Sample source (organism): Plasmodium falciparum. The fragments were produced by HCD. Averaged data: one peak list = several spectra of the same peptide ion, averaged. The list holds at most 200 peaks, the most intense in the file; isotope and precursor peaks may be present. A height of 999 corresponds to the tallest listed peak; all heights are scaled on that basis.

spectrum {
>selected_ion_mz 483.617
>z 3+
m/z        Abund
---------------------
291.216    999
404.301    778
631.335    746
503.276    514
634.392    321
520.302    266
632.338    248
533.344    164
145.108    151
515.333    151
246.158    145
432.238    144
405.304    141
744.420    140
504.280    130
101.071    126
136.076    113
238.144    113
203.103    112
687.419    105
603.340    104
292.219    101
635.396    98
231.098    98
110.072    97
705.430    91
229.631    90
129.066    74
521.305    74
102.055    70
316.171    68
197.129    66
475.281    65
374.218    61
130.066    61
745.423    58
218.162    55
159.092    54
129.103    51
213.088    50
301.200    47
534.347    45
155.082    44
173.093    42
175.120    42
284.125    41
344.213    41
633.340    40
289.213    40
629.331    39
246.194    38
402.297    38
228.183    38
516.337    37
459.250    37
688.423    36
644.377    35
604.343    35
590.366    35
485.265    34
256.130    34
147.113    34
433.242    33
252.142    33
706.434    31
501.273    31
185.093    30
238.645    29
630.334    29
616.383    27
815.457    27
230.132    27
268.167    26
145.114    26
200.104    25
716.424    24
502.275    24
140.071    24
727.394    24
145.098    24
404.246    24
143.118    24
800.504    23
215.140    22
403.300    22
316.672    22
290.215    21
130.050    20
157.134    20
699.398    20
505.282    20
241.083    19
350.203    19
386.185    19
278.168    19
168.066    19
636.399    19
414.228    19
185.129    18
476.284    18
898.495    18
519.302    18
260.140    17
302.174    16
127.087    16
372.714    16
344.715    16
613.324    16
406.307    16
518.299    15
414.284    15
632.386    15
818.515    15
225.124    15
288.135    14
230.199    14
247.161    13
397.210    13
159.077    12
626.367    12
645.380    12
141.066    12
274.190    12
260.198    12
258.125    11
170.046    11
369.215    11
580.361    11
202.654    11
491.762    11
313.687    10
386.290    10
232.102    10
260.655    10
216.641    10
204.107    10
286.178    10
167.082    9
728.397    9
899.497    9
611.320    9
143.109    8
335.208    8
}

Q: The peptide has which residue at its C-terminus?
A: Lysine, K.

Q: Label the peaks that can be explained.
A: 291.216 = y1, 404.301 = y2, 202.654 = y2 2+, 533.344 = y3, 634.392 = y4, 705.430 = y5, 818.515 = y6, 246.158 = b1, 432.238 = b2, 503.276 = b3, 631.335 = b4, 744.420 = b5, 815.457 = b6, 274.190 = y1-NH3, 386.290 = y2-H2O, 515.333 = y3-H2O, 616.383 = y4-H2O, 687.419 = y5-H2O, 344.213 = y5-H2O 2+, 800.504 = y6-H2O, 414.228 = b2-H2O, 485.265 = b3-H2O, 613.324 = b4-H2O, 727.394 = b5-NH3, 898.495 = b7-H2O, 218.162 = a1, 404.246 = a2, 475.281 = a3, 603.340 = a4, 716.424 = a5, 145.098 = int. AT-CO, 155.082 = int. AT-H2O, 157.134 = int. LA-CO, 173.093 = int. AT, 185.129 = int. LA, 200.104 = int. AQ, 203.103 = int. TE-CO, 213.088 = int. TE-H2O, 230.132 = int. WA-CO, 231.098 = int. TE, 258.125 = int. WA, 268.167 = int. LAT-H2O, 286.178 = int. LAT, 386.185 = int. WAQ, 101.071 = imm(Q), 102.055 = imm(E), 159.092 = imm(W), 145.108 = intact tag, 204.107 = int. TE-CO 13C, 232.102 = int. TE 13C, 247.161 = b1 13C, 292.219 = y1 13C, 344.715 = y5-H2O 2+ 13C, 405.304 = y2 13C, 406.307 = y2 13C2, 433.242 = b2 13C, 476.284 = a3 13C, 504.280 = b3 13C, 505.282 = b3 13C2, 516.337 = y3-H2O 13C, 534.347 = y3 13C, 604.343 = a4 13C, 632.338 = b4 13C, 633.340 = b4 13C2, 635.396 = y4 13C, 636.399 = y4 13C2, 688.423 = y5-H2O 13C, 706.434 = y5 13C, 728.397 = b5-NH3 13C, 745.423 = b5 13C, 899.497 = b7-H2O 13C

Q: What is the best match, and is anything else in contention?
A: [+144.1021]-TWAQLATELK[+144.1021], confident, 99%

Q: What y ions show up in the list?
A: y1, y2, y3, y4, y5 and y6.

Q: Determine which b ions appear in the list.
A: b1, b2, b3, b4, b5 and b6.

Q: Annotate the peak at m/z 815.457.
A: The identity of the m/z 815.457 peak is b6: the first 6 residues (TWAQLA), charge 1+.